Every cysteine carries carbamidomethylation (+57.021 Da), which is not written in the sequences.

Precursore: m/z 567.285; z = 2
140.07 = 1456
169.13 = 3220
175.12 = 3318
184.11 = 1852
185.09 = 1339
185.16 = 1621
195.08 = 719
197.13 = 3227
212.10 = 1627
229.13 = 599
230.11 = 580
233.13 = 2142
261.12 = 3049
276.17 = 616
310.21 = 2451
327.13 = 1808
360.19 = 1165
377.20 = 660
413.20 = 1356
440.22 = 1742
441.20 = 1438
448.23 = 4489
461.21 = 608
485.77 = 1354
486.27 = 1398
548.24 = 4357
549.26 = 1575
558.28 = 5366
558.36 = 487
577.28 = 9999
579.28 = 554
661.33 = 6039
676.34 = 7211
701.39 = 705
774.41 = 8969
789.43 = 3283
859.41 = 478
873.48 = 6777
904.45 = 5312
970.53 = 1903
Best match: QTDLVEAMAR
Confidence: almost certain
Not ruled out: none in contention
Chemical formula: C46H80N14O17S; Monoisotopic mass: 1132.5547 Da; Intensity explained: 44%; Bonds covered: 7 of 9; Protein match: 2-dehydro-3-deoxyphosphooctonate aldolase (kdsA, P61653); Measured neutral mass: 1132.555 Da; Residues whose order the peaks leave open: Q1-T2, M8-A9
Peak assignments: 175.12 -> y1, 377.20 -> y3, 448.23 -> y4, 577.28 -> y5, 676.34 -> y6, 789.43 -> y7, 904.45 -> y8, 230.11 -> b2, 229.13 -> y2-NH3, 212.10 -> b2-H2O, 327.13 -> b3-H2O, 440.22 -> b4-H2O, 441.20 -> b4-NH3, 558.28 -> prec-H2O^2

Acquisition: The protease here was trypsin. The method of fragmentation was HCD.